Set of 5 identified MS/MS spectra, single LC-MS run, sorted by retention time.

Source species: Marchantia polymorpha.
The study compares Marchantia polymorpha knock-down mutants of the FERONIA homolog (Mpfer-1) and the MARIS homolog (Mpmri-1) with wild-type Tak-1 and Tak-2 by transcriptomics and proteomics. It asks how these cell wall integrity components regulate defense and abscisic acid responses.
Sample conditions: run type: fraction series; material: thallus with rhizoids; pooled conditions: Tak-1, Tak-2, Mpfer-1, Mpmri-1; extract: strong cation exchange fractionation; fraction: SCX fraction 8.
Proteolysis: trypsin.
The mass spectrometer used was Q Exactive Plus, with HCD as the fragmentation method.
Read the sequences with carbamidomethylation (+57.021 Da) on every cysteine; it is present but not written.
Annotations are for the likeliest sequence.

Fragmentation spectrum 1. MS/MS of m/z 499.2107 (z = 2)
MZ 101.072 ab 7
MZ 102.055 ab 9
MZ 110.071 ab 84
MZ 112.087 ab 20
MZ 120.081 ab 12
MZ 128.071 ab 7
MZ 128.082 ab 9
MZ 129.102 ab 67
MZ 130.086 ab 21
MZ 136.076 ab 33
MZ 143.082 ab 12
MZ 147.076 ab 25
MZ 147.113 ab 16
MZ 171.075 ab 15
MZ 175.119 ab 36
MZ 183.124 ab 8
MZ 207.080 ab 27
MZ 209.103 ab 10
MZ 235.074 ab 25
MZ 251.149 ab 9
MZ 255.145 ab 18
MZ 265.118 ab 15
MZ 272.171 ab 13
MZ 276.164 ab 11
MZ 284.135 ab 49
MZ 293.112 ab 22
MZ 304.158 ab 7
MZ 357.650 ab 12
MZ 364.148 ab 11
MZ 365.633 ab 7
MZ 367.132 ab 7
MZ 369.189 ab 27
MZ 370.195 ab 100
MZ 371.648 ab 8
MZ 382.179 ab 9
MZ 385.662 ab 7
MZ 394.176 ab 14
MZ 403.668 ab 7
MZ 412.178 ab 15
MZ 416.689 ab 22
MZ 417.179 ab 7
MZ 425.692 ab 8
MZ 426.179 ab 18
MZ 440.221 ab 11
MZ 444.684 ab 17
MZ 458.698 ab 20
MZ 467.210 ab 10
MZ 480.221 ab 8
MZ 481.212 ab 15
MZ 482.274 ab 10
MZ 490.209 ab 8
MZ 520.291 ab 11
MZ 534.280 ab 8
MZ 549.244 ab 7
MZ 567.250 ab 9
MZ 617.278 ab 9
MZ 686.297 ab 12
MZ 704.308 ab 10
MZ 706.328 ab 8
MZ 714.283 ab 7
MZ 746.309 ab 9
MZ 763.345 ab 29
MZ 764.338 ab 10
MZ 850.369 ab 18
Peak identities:
mz,ion
147.076,y2 +AG
284.135,y3 +H
534.280,y5 +HI
706.328,y7 +GD
763.345,y8 +G
382.179,y8²⁺
850.369,y9 +S
425.692,y9²⁺
235.074,b2 +M[Oxidation]S
714.283,b7
357.650,b7²⁺
426.179,b8²⁺ +H
416.689,y9-H2O²⁺
171.075,b2-CH4SO
417.179,b8-H2O²⁺
207.080,a2
686.297,a7
467.210,precursor-CH4SO²⁺
490.209,precursor-H2O²⁺
110.071,immonium H
Sequence: M[Oxidation]SGGDHIHAG (0.99)
Precursor error: -1.5 ppm; Measured neutral mass: 996.407 Da; Specificity: one end was not made by the enzyme; Order not fixed by the main ion series: G4-D5, H6-I7, A9-G10

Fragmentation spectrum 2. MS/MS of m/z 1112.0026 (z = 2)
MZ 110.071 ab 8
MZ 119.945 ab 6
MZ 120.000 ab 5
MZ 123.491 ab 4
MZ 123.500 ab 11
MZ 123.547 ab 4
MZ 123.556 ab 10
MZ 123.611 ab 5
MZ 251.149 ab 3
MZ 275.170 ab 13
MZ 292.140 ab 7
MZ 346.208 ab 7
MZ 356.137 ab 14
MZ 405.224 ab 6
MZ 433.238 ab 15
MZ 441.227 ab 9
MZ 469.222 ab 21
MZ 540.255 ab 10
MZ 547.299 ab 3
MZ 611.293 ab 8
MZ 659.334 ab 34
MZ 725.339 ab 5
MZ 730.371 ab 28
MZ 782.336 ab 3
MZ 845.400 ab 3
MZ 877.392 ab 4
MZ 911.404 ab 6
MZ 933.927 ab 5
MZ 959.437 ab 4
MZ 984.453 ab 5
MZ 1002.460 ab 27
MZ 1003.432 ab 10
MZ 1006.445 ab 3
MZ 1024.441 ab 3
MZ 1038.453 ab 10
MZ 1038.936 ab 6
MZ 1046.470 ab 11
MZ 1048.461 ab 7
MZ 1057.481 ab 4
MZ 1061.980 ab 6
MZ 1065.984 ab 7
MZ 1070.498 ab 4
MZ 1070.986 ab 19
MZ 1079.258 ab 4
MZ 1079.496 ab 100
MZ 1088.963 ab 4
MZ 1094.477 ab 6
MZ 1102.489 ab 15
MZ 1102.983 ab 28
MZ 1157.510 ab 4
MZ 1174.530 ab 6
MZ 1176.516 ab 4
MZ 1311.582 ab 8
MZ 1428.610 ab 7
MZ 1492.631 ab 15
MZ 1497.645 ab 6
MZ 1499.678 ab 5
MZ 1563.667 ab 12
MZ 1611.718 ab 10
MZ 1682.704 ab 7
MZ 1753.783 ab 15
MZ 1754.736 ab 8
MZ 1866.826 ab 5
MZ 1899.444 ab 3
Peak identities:
mz,ion
275.170,y3 +GAK
346.208,y4 +A
433.238,y5 +S
659.334,y7 +PE
730.371,y8 +A
845.400,y9 +D
959.437,y10 +N
1046.470,y11 +S
1174.530,y12 +Q
1311.582,y13 +H
1497.645,y15 +GE
1611.718,y16 +N
1682.704,y17 +A
1753.783,y18 +A
877.392,y18²⁺
1866.826,y19 +I
933.927,y19²⁺
1002.460,y20²⁺ +H
356.137,b3 +M[Oxidation]AH
469.222,b4 +I
540.255,b5 +A
611.293,b6 +A
725.339,b7 +N
911.404,b9 +GE
1048.461,b10 +H
1176.516,b11 +Q
1492.631,b14 +SND
1563.667,b15 +A
782.336,b15²⁺
1038.453,b21²⁺
1157.510,y12-NH3
292.140,b3-CH4SO
405.224,b4-CH4SO
547.299,b6-CH4SO
441.227,a4
1079.496,precursor-CH4SO²⁺
1102.489,precursor-H2O²⁺
1102.983,precursor-NH3²⁺
251.149,internal HI
110.071,immonium H
Sequence: M[Oxidation]AHIAANGEHQSNDAPESAGAK via the M+1 peak (0.95)
Measured neutral mass: 2221.991 Da (M+1 peak); Order not fixed by the main ion series: M1-A2, G8-E9, P16-E17, G20-A21

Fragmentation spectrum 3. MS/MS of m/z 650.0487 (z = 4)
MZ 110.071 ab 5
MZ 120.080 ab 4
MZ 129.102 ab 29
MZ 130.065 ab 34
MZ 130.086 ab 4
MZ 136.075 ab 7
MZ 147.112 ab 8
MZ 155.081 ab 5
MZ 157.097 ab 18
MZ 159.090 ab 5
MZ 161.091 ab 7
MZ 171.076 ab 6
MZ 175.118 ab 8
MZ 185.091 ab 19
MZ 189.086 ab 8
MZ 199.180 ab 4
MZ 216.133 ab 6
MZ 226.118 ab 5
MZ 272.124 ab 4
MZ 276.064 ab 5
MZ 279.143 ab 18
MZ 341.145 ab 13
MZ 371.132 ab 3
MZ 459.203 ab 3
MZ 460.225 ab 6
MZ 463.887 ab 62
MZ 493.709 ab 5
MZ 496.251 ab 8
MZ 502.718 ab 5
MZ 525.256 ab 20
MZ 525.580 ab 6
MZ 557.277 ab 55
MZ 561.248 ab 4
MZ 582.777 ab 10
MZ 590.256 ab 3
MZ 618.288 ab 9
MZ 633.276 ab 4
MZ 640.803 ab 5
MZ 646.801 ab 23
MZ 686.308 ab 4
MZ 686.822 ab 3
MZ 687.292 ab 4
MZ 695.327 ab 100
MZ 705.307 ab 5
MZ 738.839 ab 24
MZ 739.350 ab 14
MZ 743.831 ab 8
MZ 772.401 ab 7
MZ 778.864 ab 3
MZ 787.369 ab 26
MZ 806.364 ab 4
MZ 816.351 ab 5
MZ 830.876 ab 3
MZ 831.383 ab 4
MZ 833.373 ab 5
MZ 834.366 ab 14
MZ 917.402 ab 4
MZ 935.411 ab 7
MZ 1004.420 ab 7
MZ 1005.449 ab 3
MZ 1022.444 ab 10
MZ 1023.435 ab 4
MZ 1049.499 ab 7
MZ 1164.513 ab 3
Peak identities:
mz,ion
175.118,y1 +R
460.225,y6
557.277,y7 +P
279.143,y7²⁺
772.401,y9 +SK
1049.499,y12 +GGY
525.256,y12²⁺
582.777,y13²⁺ +D
618.288,y14²⁺ +A
646.801,y15²⁺ +G
695.327,y16²⁺ +P
463.887,y16³⁺
738.839,y17²⁺ +S
787.369,y18²⁺ +P
830.876,y19²⁺ +S
189.086,b2 +TS
561.248,b5 +EKD
834.366,b7 +SW
935.411,b8 +T
1022.444,b9 +S
686.822,y16-NH3²⁺
778.864,y18-NH3²⁺
171.076,b2-H2O
272.124,b5-H2O²⁺
816.351,b7-H2O
917.402,b8-H2O
459.203,b8-H2O²⁺
1004.420,b9-H2O
502.718,b9-H2O²⁺
161.091,a2
806.364,a7
155.081,internal PG
157.097,internal SP-CO
185.091,internal SP
216.133,internal SK
226.118,internal PGA
341.145,internal PGAD
136.075,immonium Y
159.090,immonium W
831.383,y19²⁺ 13C
Sequence: TSEKDSWTSPSPGADGGYSKPGGGGGR via the M+2 peak (0.99)
Measured neutral mass: 2596.166 Da (M+2 peak); Order not fixed by the main ion series: T1-S2, E3-D5, S6-W7, G16-Y18, S19-K20

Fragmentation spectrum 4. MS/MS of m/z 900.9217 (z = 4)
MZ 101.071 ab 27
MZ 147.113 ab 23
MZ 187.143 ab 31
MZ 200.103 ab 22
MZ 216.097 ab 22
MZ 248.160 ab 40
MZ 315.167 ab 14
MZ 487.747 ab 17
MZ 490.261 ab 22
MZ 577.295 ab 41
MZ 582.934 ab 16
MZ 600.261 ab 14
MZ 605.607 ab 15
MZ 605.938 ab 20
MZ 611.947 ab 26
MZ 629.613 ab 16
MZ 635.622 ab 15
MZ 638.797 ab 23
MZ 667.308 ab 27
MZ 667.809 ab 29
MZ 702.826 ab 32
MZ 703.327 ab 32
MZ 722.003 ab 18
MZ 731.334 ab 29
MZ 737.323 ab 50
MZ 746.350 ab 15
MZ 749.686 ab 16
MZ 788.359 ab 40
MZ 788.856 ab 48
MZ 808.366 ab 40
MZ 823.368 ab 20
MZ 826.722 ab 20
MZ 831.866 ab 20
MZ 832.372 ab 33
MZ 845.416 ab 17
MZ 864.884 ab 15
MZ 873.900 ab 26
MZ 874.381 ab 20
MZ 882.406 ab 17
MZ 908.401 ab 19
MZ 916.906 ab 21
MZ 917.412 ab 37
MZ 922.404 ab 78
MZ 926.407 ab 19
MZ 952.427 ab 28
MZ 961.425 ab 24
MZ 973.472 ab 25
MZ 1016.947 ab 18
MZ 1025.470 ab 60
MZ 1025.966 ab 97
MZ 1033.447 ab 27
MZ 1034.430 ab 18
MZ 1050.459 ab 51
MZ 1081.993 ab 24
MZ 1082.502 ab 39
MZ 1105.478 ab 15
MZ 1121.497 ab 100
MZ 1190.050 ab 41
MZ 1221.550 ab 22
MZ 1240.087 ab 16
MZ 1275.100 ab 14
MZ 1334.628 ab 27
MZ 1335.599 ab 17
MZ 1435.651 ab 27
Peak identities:
mz,ion
147.113,y1 +K
248.160,y2 +T
490.261,y4 +NQ
577.295,y5 +S
737.323,y6 +C
808.366,y7 +A
922.404,y8 +N
1050.459,y9 +Q
1121.497,y10 +A
1334.628,y12 +NV
667.809,y12²⁺
1435.651,y13 +T
746.350,b6
845.416,b7 +V
973.472,b8 +Q
638.797,b11²⁺ +STD
667.308,b12²⁺ +G
702.826,b13²⁺ +A
731.334,b14²⁺ +G
788.359,b15²⁺ +N
831.866,b16²⁺ +S
882.406,b17²⁺ +T
961.425,b19²⁺ +SA
1025.470,b20²⁺ +Q
1081.993,b21²⁺ +I
1033.447,y9-NH3
823.368,b16-NH3²⁺
873.900,b17-NH3²⁺
916.906,b18-H2O²⁺
917.412,b18-NH3²⁺
952.427,b19-H2O²⁺
1016.947,b20-NH3²⁺
187.143,a2
200.103,internal AQ
216.097,internal QS
315.167,internal VQS
101.071,immonium Q
703.327,b13²⁺ 13C
788.856,b15²⁺ 13C
832.372,b16²⁺ 13C
1025.966,b20²⁺ 13C
1082.502,b21²⁺ 13C
Sequence: TIQHEHVQSTDGAGNSTSAQITNVAQNACSNQTK via the M+3 peak (0.85) / TIQHEHVQSTDGAGN[Deamidated]STSAQITNVAQNACSNQTK via the M+2 peak (0.05) / TIQHEHVQSTDGAGNSTSAQ[Deamidated]ITNVAQNACSNQTK via the M+2 peak (0.05)
The 1 Da shift has two readings: isotope or deamidation.
Measured neutral mass: 3599.658 Da (M+3 peak); Order not fixed by the main ion series: T1-H6, S9-D11, S18-A19, N23-V24, N31-Q32

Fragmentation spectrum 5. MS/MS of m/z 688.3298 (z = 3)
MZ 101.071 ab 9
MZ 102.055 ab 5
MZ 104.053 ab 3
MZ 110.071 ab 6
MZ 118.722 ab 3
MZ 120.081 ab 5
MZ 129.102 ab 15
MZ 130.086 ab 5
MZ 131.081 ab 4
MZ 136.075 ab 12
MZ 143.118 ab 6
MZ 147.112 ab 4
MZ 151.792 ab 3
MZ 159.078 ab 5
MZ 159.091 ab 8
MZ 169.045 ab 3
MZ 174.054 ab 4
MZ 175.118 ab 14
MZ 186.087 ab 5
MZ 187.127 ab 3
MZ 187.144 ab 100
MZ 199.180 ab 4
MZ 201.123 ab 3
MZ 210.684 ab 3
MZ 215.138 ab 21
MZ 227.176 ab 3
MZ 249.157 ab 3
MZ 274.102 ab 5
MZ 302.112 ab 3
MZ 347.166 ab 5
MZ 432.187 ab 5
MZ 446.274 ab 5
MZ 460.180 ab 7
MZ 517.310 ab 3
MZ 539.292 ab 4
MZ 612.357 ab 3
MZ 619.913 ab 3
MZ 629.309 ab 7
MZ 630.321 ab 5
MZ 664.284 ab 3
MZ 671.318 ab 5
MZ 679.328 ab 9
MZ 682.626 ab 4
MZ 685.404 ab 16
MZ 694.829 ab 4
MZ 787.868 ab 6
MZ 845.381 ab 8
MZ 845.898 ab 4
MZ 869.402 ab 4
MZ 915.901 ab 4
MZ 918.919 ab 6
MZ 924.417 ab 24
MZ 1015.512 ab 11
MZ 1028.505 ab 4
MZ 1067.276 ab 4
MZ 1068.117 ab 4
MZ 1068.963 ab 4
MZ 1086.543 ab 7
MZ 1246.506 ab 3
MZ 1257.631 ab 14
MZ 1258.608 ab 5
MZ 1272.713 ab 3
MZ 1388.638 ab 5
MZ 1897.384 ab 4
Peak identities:
mz,ion
147.112,y1 +K
446.274,y4 +GNK
517.310,y5 +A
1015.512,y10
1086.543,y11 +A
629.309,y13²⁺ +GN
694.829,y14²⁺ +M
787.868,y15²⁺ +W
845.381,y16²⁺ +D
924.417,y18²⁺ +SA
215.138,b2 +TI
129.102,y1-H2O
130.086,y1-NH3
915.901,y18-NH3²⁺
187.144,a2
186.087,internal NA
201.123,internal IS
274.102,internal SAD
302.112,internal DW
460.180,internal SADW
539.292,internal PAAGNK
102.055,immonium E
104.053,immonium M
159.091,immonium W
Sequence: TISADWMGNASNEPAAGNKK via the M+1 peak (0.99)
Measured neutral mass: 2061.968 Da (M+1 peak); Order not fixed by the main ion series: T1-I2, S3-A4, G8-N9, S11-A15, G17-K19